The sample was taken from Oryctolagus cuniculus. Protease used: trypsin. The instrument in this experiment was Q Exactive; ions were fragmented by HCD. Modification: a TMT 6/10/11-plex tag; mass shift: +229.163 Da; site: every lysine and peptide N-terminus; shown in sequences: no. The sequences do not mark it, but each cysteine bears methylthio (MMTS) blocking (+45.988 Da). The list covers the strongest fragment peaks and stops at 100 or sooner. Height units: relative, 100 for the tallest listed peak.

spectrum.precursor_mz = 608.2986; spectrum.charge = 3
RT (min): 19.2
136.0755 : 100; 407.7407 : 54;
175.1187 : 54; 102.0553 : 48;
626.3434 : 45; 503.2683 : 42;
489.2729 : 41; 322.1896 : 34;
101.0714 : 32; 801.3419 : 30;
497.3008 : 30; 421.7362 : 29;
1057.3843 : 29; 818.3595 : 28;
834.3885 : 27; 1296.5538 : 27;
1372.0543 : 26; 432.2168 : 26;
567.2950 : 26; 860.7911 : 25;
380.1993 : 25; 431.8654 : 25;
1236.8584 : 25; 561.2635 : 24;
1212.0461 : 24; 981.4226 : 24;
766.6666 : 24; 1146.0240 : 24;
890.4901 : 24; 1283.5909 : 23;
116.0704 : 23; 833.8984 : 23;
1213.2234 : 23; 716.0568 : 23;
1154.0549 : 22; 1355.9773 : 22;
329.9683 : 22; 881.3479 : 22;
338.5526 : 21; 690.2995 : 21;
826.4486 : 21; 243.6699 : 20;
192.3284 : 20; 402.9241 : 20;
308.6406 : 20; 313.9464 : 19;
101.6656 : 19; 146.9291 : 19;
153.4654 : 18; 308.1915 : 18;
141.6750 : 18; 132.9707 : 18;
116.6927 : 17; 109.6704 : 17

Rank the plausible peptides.
RQEAQYQEEQER
Probability: 0.90

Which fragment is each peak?
y1+ 175.1187; y3+ 432.2168; y4+ 561.2635; y5+ 690.2995; y6+ 818.3595; y7+ 981.4226; b3++ 322.1896; b5++ 421.7362; b6++ 503.2683; b7++ 567.2950; y6-NH3+ 801.3419; b2-NH3+ 497.3008; b3-NH3+ 626.3434; imm(Q) 101.0714; imm(E) 102.0553; imm(Y) 136.0755

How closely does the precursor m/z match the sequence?
The calculated m/z comes out at 608.3009, for an error of -3.8 ppm.